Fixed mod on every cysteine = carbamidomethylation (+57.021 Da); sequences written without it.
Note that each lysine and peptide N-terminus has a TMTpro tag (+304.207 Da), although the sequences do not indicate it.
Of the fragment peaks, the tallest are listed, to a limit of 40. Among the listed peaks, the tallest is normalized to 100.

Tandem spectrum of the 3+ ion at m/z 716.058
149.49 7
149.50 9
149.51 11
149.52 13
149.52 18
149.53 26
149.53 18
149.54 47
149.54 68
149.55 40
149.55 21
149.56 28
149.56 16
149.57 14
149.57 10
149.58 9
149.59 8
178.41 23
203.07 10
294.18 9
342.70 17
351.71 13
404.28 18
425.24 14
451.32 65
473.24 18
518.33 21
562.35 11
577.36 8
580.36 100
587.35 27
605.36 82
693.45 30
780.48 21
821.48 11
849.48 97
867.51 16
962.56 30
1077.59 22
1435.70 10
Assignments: 451.32 [y1]; 580.36 [y2]; 693.45 [y3]; 780.48 [y4]; 867.51 [y5]; 404.28 [b1]; 518.33 [b2]; 605.36 [b3]; 849.48 [b5]; 962.56 [b6]; 1077.59 [b7]; 562.35 [y2-H2O]; 587.35 [b3-H2O]; 1435.70 [b11-H2O]; 577.36 [a3]; 821.48 [a5]; 203.07 [internal DS]; 473.24 [internal PFLD]
Possible identities:
  VNSPFLDSDSSLEK | 0.99
Molecular formula: C82[13C]14H154N18[15N]4O32; Cleavages seen: 11 of 13; Taxon: Homo sapiens; Measured neutral mass: 2145.152 Da; Stretches of unproven order: P4-F5, S8-D9

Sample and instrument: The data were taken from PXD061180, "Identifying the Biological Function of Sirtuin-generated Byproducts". The sample under study is from Homo sapiens. Protein cleavage by trypsin. The instrument in this experiment was Orbitrap Fusion Lumos; ions were fragmented by HCD.